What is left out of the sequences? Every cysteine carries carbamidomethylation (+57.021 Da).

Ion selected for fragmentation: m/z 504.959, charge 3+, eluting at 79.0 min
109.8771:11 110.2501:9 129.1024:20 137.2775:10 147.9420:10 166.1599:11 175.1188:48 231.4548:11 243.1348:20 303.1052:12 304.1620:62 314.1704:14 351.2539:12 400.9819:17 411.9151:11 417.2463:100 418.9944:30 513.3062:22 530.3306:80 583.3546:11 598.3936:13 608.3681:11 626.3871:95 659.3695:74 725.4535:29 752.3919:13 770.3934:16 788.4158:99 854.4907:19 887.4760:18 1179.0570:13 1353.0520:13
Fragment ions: 175.12 [y1], 243.13 [internal LE], 304.16 [y2], 314.17 [internal LEA], 417.25 [y3], 513.31 [b5], 530.33 [y4], 598.39 [a6], 626.39 [b6], 659.37 [y5], 725.45 [b7], 788.42 [y6], 854.49 [b8], 887.48 [y7]
Proposed peptide: AKLEALVEELIER
Posterior probability: 98%
Mods: none | Molecular formula: C67H117N17O22 | Share of listed intensity explained: 74% | Bonds covered: 8 of 12 | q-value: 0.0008 | From protein: Chaperone protein DnaK (dnaK, A0A2T5CWB4) | Protein positions: 304-316 | Measured neutral mass: 1511.855 Da

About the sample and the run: Organisms in this study: Pseudomonas aeruginosa and Achromobacter xylosoxidans. The study examines how interaction with Achromobacter xylosoxidans reduces the virulence of Pseudomonas aeruginosa, using label-free proteomics. The proteins underwent trypsin digestion. Analysis was carried out on Q Exactive HF.